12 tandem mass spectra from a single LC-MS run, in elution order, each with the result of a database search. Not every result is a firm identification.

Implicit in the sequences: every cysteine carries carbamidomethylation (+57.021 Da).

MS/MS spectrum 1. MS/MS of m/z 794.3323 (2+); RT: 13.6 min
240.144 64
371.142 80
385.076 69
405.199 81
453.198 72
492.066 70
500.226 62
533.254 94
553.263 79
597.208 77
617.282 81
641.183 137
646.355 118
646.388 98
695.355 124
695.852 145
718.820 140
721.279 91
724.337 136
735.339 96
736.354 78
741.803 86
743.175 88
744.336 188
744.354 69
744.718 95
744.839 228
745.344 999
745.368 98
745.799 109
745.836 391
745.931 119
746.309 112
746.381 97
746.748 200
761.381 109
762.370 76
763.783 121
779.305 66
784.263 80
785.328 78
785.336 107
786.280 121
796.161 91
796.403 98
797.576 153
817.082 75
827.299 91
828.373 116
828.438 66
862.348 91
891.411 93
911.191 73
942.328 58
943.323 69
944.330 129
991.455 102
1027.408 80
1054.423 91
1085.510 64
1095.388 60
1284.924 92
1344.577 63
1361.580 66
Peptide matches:
  RGDTS[+79.9663]TEDIQEEK - 0.65
  RGDT[+79.9663]STEDIQEEK - 0.30
Same sequence; the site is what is uncertain.
Peak assignments (first sequence): y3 = 405.199 | y4 = 533.254 | y5 = 646.355 | y6 = 761.381 | y8 = 991.455 | b5 = 597.208 | b7 = 827.299 | b8 = 942.328 | b12++ = 721.279 | y6-NH3 = 744.336 | b10-H3PO4 = 1085.510 | p-H3PO4++ = 745.344 | p-H2O++ = 785.328

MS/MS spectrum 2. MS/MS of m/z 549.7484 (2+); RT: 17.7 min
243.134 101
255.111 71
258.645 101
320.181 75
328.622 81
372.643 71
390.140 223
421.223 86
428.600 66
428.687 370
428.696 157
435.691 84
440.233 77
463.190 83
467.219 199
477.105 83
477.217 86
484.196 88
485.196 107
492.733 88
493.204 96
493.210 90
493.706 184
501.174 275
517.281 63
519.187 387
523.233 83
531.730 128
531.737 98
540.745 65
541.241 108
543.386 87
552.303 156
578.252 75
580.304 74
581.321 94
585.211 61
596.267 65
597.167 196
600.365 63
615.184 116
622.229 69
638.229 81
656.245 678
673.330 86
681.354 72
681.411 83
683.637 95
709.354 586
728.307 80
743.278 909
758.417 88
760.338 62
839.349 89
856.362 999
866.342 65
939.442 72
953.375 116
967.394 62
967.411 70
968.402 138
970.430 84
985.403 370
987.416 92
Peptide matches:
  LELSHEY[+79.9663]K - 0.99
Peak assignments: y2 = 390.140 | y3 = 519.187 | y4 = 656.245 | y4++ = 328.622 | y5 = 743.278 | y6 = 856.362 | y6++ = 428.687 | y7 = 985.403 | y7++ = 493.204 | b2 = 243.134 | b5 = 580.304 | b6 = 709.354 | y3-H2O = 501.174 | y4-H2O = 638.229 | y7-H2O = 967.394 | y7-H2O++ = 484.196 | a6 = 681.354 | p-H2O++ = 540.745 | p-NH3++ = 541.241 | internal-SHEY[+79.9663] = 597.167

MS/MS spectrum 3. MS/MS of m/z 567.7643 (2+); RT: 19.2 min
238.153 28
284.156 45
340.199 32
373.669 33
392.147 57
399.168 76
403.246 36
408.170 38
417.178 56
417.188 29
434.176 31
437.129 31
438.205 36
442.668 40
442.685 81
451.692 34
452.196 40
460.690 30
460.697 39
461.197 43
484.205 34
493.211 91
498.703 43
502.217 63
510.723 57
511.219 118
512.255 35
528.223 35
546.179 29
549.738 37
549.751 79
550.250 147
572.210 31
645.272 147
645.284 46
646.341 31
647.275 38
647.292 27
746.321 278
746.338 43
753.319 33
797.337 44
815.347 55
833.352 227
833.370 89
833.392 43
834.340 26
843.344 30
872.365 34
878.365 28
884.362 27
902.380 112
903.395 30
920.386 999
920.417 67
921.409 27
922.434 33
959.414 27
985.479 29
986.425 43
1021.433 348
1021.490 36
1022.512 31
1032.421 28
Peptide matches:
  LTSSTY[+79.9663]NLR - 0.99
Peak assignments: y4 = 645.272 | y5 = 746.321 | y5++ = 373.669 | y6 = 833.352 | y6++ = 417.178 | y7 = 920.386 | y7++ = 460.697 | y8 = 1021.433 | y8++ = 511.219 | y6-H2O = 815.347 | y6-H2O++ = 408.170 | y7-H2O = 902.380 | y7-H2O++ = 451.692 | y8-H2O++ = 502.217 | b3-H2O = 284.156 | internal-TY[+79.9663]NL = 572.210 | y7++ iso1 = 461.197

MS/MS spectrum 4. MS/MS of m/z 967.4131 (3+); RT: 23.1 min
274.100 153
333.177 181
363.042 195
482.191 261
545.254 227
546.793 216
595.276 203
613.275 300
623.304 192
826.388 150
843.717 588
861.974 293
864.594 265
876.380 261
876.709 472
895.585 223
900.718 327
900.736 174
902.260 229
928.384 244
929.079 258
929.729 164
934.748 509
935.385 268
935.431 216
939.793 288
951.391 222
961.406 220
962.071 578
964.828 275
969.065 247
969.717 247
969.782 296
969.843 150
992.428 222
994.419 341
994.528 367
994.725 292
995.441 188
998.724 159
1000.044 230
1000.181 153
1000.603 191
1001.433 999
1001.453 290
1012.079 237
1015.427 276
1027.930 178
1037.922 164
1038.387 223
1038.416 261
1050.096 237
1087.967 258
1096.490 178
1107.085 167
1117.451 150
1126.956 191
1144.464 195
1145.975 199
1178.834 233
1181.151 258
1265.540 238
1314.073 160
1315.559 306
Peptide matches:
  DSAPELNVSSS[+79.9663]ETEEDKEEAKPDGEK - 0.25
  DSAPELNVSS[+79.9663]SETEEDKEEAKPDGEK - 0.25
  DSAPELNVSSSET[+79.9663]EEDKEEAKPDGEK - 0.20
  DSAPELNVS[+79.9663]SSETEEDKEEAKPDGEK - 0.20
Same sequence; the site is what is uncertain.
Peak assignments (first sequence): y3 = 333.177 | y5 = 545.254 | y11++ = 623.304 | y17++ = 994.419 | y18++ = 1037.922 | y20++ = 1144.464 | y22++ = 1265.540 | y23++ = 1314.073 | y23+++ = 876.380 | b3 = 274.100 | b6 = 613.275 | b8 = 826.388 | b5-H2O = 482.191 | b6-H2O = 595.276 | p-H3PO4+++ = 934.748 | p-H2O+++ = 961.406 | y23+++ iso1 = 876.709 | y18++ iso1 = 1038.416

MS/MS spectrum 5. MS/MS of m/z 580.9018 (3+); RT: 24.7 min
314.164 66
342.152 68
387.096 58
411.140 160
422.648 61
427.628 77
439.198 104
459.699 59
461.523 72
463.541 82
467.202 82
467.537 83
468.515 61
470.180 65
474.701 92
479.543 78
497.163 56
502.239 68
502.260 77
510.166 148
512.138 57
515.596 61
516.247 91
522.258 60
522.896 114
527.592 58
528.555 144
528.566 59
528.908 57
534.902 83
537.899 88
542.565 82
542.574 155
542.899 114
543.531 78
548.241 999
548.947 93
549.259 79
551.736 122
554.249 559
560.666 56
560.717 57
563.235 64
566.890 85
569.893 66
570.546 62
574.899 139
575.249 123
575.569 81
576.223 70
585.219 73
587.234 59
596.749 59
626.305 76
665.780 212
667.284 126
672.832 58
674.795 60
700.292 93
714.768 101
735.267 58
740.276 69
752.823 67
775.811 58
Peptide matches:
  SRS[+79.9663]PMHY[+79.9663]MYRPR - 0.50
  SRS[+79.9663]PMHYMY[+79.9663]RPR - 0.35
  anything else - 0.15
Same sequence; the site is what is uncertain.
Peak assignments (first sequence): y7++ = 551.736 | y9++ = 665.780 | b3 = 411.140 | b7++ = 510.166 | b10++ = 735.267 | y10-H3PO4++ = 700.292 | y10-H2O++ = 740.276 | p-H3PO4+++ = 548.241 | p-H2O+++ = 574.899 | internal-MHY[+79.9663] = 512.138

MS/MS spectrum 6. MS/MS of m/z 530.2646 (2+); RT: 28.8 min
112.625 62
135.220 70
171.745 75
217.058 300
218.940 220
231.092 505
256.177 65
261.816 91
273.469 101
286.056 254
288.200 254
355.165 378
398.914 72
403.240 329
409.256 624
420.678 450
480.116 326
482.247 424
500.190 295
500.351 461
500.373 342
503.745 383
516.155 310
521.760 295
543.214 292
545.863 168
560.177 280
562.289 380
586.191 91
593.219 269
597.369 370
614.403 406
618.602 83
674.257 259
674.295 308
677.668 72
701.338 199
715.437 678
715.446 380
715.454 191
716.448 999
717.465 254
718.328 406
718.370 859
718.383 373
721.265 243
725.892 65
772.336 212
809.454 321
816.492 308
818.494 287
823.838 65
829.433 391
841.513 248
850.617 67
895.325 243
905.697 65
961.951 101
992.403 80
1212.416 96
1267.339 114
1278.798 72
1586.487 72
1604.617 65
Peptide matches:
  Y[+79.9663]TTNLVIR - 0.99
Peak assignments: y2 = 288.200 | y4 = 500.351 | y5 = 614.403 | y6 = 715.446 | y7 = 816.492 | b4 = 560.177 | b6 = 772.336 | y5-NH3 = 597.369 | p-NH3++ = 521.760

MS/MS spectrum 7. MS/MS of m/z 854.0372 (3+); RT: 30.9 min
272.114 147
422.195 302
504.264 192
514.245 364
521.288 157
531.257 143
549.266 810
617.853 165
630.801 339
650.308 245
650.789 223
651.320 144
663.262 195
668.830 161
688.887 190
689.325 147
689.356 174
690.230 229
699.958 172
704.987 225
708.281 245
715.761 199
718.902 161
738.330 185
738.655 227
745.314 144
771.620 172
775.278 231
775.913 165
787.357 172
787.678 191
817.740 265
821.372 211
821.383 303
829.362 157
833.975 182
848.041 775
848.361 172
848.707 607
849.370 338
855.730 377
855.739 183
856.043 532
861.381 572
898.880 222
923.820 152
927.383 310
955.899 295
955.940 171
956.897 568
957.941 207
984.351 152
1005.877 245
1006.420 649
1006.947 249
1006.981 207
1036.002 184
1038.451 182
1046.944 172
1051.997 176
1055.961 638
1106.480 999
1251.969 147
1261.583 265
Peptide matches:
  GSGFTVTGGTEELPEEEGGGGS[+79.9663]GGRR - 0.85
  anything else - 0.15
Peak assignments: y16++ = 848.361 | y17++ = 898.880 | y18++ = 927.383 | y19++ = 955.899 | y20++ = 1006.420 | y21++ = 1055.961 | y22++ = 1106.480 | b6 = 549.266 | b7 = 650.308 | y7-H2O = 708.281 | y21-H3PO4++ = 1006.981 | y21-H2O++ = 1046.944 | b6-H2O = 531.257 | b8-H2O = 689.325 | p-H3PO4+++ = 821.383 | p-H2O+++ = 848.041

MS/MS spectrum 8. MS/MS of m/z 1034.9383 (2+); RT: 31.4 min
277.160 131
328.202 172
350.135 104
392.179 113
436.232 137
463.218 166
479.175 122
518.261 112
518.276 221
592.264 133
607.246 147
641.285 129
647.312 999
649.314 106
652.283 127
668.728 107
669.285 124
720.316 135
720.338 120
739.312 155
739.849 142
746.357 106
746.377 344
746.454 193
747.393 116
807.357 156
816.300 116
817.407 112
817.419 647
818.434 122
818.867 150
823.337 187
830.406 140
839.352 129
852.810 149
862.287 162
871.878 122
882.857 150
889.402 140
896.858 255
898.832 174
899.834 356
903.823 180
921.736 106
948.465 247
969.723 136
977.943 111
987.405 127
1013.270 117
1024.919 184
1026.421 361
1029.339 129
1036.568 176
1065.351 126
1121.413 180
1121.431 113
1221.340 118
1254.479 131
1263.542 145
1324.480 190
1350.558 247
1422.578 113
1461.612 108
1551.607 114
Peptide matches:
  YLDAEQSY[+79.9663]AMAVEAGQSR - 0.85
  YLDAEQS[+79.9663]YAMAVEAGQSR - 0.10
Same sequence; the site is what is uncertain.
Peak assignments (first sequence): y5 = 518.261 | y6 = 647.312 | y7 = 746.377 | y8 = 817.419 | y9 = 948.465 | y13++ = 739.312 | y15++ = 839.352 | y16++ = 896.858 | b2 = 277.160 | b3 = 392.179 | b4 = 463.218 | b5 = 592.264 | b6 = 720.316 | b7 = 807.357 | b9 = 1121.413 | b12 = 1422.578 | b13 = 1551.607 | p-NH3++ = 1026.421

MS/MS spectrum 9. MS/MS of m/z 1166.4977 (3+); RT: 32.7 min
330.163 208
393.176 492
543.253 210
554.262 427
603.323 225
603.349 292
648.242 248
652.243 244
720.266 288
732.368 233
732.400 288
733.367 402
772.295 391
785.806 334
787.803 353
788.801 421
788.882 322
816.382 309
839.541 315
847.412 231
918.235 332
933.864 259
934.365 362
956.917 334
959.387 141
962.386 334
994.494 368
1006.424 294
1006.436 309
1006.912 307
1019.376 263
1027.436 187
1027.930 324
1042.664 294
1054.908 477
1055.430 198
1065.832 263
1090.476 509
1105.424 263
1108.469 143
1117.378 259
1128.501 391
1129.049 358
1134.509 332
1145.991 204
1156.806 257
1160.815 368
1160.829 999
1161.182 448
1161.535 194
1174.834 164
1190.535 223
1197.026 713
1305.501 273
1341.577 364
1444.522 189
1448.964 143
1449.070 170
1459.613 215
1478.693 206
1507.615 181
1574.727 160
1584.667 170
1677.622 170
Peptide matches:
  TEVPGS[+79.9663]PAGTEGNCQEATGPSTVDTQNEPLDMK - 0.80
  TEVPGSPAGT[+79.9663]EGNCQEATGPSTVDTQNEPLDMK - 0.05
  anything else - 0.15
Same sequence; the site is what is uncertain.
Peak assignments (first sequence): y3 = 393.176 | y5 = 603.323 | y6 = 732.368 | y10 = 1190.535 | y14 = 1574.727 | y15++ = 816.382 | y28++ = 1507.615 | y30++ = 1584.667 | b3 = 330.163 | b10-H2O = 959.387 | b16-NH3 = 1677.622 | p-NH3+++ = 1160.815

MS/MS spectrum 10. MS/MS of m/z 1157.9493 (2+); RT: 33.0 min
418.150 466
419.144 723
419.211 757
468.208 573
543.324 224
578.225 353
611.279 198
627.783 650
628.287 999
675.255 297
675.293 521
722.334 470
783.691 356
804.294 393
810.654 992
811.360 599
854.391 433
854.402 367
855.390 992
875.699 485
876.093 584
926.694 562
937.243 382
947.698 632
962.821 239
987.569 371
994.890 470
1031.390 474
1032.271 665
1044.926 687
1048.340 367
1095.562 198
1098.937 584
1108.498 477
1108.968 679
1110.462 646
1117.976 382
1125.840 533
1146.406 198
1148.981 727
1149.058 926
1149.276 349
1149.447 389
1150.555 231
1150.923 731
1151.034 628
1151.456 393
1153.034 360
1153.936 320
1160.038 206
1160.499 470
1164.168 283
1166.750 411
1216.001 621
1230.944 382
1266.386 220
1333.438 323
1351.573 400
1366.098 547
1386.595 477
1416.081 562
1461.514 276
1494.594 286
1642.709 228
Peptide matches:
  GPVSGTEPEPVYS[+79.9663]MEAADY[+79.9663]R - 0.55
  GPVSGTEPEPVY[+79.9663]SMEAADY[+79.9663]R - 0.35
Same sequence; the site is what is uncertain.
Peak assignments (first sequence): y2 = 418.150 | y5 = 675.255 | y6 = 804.294 | y11 = 1461.514 | y17++ = 1031.390 | b7 = 628.287 | b9 = 854.391 | p-H3PO4++ = 1108.968 | p-NH3++ = 1149.447

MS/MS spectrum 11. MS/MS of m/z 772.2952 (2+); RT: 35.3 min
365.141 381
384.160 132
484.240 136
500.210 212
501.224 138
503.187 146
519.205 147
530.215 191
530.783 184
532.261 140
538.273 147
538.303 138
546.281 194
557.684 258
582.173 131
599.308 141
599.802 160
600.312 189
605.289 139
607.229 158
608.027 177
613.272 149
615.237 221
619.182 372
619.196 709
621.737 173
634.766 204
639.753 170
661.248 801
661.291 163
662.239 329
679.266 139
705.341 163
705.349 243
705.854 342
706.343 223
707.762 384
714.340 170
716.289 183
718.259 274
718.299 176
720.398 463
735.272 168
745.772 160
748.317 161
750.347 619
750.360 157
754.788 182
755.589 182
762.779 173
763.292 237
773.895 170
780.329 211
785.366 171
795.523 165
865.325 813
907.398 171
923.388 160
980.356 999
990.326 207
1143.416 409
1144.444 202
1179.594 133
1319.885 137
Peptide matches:
  EPSSYDFVYHY[+79.9663]G - 0.75
  EPSSYDFVY[+79.9663]HYG - 0.25
Same sequence; the site is what is uncertain.
Peak assignments (first sequence): y4 = 619.196 | y5 = 718.259 | y6 = 865.325 | y7 = 980.356 | y8 = 1143.416 | y11++ = 707.762 | b6 = 679.266 | b10++ = 613.272 | b6-H2O = 661.248 | b8-H2O = 907.398 | p-H2O++ = 763.292

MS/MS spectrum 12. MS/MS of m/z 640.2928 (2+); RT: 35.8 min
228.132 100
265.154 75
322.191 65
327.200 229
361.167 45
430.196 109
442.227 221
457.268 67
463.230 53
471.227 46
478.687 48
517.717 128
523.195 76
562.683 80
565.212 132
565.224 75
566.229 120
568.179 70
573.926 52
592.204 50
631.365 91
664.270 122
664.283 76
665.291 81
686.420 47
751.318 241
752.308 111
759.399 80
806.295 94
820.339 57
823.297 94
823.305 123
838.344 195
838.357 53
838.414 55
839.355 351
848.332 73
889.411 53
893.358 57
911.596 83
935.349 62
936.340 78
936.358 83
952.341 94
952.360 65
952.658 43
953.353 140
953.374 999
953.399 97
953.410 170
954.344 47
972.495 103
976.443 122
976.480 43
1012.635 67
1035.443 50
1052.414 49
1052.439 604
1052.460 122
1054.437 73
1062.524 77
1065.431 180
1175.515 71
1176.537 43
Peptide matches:
  NLVDSSVY[+79.9663]FR - 0.99
Peak assignments: y2 = 322.191 | y3 = 565.212 | y4 = 664.283 | y5 = 751.318 | y6 = 838.344 | y7 = 953.374 | y8 = 1052.439 | b2 = 228.132 | b3 = 327.200 | b4 = 442.227 | y6-H2O = 820.339 | y7-H2O = 935.349 | y7-NH3 = 936.358 | y8-H2O++ = 517.717

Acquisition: The sample material stems from Homo sapiens. Experimental condition: strain: HEK293T; material: cell lysate; extract: TiO2 phosphopeptide enrichment. The digestion used trypsin.